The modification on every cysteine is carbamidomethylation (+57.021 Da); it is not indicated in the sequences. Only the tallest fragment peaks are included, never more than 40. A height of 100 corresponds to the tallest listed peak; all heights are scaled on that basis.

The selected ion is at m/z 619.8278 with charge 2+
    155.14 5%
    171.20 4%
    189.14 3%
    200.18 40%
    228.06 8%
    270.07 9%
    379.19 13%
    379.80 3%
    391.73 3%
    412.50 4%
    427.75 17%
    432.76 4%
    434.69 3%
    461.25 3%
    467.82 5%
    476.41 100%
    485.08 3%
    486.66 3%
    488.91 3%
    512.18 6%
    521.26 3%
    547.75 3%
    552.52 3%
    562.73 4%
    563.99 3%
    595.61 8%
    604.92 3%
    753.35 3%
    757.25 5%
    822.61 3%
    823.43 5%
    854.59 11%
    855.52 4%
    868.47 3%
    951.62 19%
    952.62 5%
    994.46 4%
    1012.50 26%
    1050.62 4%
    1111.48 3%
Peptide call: TSVPPHVSTGTR, very strong, 99%
Modifications: none; Formula: C52H87N17O18; Calculated monoisotopic mass: 1237.6415 Da; Mass error: -0.4 ppm; Matched intensity: 53%; Bond coverage: 5 of 11; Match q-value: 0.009; Species: Methylorubrum extorquens; Order not shown by the fragments: T1-S2, H6-V7, S8-R12
Matched peaks: 476.41 is y9(2+), 951.62 is y9, 427.75 is y8(2+), 379.19 is y7(2+), 854.59 is y8, 270.07 is b3-18, 952.62 is y9+i, 171.20 is b2-18, 1050.62 is y10, 855.52 is y8+i, 189.14 is b2, 521.26 is y5

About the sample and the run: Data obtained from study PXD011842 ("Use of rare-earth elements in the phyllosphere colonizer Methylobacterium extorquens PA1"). The sample derives from Methylorubrum extorquens PA1. Recorded for this sample: strain: PA1; material: bacterial cells. Cleaved with trypsin. Recorded with HCD fragmentation (instrument: Orbitrap Fusion). Expect fragment mass errors of up to 0.5 m/z.